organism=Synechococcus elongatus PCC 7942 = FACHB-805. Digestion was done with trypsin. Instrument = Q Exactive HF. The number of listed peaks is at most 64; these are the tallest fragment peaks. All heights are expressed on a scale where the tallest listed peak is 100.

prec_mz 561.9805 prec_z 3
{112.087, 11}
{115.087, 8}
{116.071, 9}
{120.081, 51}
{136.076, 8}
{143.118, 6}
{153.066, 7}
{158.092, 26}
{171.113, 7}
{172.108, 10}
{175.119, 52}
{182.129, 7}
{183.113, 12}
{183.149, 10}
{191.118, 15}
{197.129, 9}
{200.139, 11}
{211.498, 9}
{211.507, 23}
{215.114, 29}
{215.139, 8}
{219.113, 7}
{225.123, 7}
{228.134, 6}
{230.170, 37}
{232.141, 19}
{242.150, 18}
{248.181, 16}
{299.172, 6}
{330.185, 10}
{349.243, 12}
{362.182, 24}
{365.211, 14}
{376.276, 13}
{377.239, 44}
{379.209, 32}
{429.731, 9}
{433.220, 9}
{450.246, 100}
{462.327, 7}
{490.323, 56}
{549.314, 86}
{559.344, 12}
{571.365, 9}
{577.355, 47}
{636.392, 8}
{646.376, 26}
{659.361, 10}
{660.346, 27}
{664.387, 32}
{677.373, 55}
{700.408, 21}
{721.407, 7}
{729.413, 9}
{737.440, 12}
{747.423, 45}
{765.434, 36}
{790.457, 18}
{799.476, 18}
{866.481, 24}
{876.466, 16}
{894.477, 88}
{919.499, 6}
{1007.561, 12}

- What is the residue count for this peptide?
  Peptide length = 13 residues.

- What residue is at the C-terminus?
  Arginine, R.

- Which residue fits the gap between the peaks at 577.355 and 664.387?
  A residue mass of 87.032, that of serine (S), matches the observed gap of 87.032.

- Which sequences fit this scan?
  1. (+229.16)-FLSSTELQVAFGR (prob. 99%)

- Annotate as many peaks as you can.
  y4+ 450.25 | b6+ 894.48 | y5+ 549.31 | b2+ 490.32 | y6+ 677.37 | y1+ 175.12 | imm. F 120.08 | b3+ 577.36 | b5-H2O+ 747.42 | b1+ 377.24 | tag ion 230.17 | b5+ 765.43 | y3+ 379.21 | b4+ 664.39 | y2-NH3+ 215.11 | y6-NH3+ 660.35 | b4-H2O+ 646.38 | y1-NH3+ 158.09 | a6+ 866.48 | y3-NH3+ 362.18 | y2+ 232.14 | LQ internal 242.15 | y7+ 790.46 | b6-H2O+ 876.47 | AF-CO internal 191.12 | b7+ 1007.56 | b3-H2O+ 559.34 | a1+ 349.24 | a5+ 737.44 | QV-CO internal 200.14 | imm. R-NH3 112.09 | y4-NH3+ 433.22 | a4+ 636.39 | VA internal 171.11 | AF internal 219.11 | a2+ 462.33 | QVA internal 299.17 | y8+ 919.50 | VA-CO internal 143.12 | QV internal 228.13

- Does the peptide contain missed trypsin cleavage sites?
  None.

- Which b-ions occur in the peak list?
  b1, b2, b3, b4, b5, b6 and b7.